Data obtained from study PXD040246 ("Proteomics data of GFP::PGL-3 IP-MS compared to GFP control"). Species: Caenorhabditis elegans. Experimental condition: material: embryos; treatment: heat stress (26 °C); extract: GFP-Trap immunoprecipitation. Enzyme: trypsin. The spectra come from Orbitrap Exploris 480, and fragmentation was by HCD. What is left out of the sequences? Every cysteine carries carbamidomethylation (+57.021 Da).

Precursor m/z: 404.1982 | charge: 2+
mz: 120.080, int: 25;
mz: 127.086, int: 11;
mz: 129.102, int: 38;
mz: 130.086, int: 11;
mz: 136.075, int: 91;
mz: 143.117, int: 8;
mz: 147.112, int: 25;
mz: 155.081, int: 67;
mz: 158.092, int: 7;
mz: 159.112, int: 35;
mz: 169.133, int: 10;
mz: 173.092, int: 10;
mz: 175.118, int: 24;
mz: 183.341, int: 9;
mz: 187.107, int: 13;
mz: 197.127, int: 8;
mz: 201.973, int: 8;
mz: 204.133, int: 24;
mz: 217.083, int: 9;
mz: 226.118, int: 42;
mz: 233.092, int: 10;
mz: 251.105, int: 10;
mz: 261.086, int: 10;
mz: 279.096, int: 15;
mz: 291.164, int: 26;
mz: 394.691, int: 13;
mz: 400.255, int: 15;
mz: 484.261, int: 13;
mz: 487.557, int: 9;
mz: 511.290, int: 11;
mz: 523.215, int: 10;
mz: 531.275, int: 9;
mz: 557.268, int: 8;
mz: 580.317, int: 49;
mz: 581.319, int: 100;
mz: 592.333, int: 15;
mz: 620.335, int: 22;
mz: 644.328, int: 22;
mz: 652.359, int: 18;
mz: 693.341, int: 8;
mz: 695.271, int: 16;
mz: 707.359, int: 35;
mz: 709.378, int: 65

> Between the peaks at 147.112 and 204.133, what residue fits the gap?
The step is 57.021; glycine (G) has residue mass 57.021 and matches it.

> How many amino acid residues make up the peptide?
The peptide has 7 residues.

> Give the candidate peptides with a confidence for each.
YDEPVGK
Certainty: 98%

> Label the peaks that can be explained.
129.102  y1-H2O
130.086  y1-NH3
136.075  immonium Y
147.112  y1
187.107  y2-NH3
204.133  y2
251.105  a2
261.086  b2-H2O
279.096  b2
400.255  y4
511.290  y5-H2O
644.328  y6